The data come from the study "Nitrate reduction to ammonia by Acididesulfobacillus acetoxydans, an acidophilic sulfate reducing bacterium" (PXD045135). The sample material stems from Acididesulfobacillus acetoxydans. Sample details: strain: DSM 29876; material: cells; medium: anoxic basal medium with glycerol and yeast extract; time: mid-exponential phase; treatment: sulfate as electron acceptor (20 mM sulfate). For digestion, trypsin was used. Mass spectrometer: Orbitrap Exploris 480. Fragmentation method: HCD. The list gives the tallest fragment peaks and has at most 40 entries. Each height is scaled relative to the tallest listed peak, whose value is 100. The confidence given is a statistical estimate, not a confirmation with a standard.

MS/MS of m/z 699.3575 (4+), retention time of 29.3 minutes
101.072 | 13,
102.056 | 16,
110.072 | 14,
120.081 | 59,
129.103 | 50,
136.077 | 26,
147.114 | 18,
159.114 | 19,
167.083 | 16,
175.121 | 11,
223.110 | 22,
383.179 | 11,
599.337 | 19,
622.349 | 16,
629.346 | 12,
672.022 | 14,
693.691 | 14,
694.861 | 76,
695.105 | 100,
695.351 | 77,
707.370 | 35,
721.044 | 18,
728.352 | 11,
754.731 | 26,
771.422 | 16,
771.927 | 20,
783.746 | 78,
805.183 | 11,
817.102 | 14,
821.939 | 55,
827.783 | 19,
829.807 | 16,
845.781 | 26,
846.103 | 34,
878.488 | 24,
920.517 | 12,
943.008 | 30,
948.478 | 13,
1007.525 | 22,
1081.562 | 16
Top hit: QMSVSTFEEITKSEPERSLTEPLR
Posterior probability: 0.99
Mass error: +5.5 ppm
Share of listed intensity explained: 67%
Bonds covered: 12 of 23
Taxon: Acididesulfobacillus acetoxydans
Observed mass: 2793.401 Da
Order not fixed by the main ion series: Q1-M2, S3-V4, S13-E14, P15-L23
Ions assigned: 175.121 = y1 | 599.337 = y10^2 | 707.370 = y12^2 | 771.422 = y13^2 | 821.939 = y14^2 | 878.488 = y15^2 | 943.008 = y16^2 | 1007.525 = y17^2 | 672.022 = y17^3 | 721.044 = y18^3 | 754.731 = y19^3 | 783.746 = y20^3 | 845.781 = y22^3 | 101.072 = a1 | 694.861 = parent-H2O^4 | 695.105 = parent-NH3^4 | 102.056 = imm. E | 120.081 = imm. F | 695.351 = parent-NH3^4 13C | 771.927 = y13^2 13C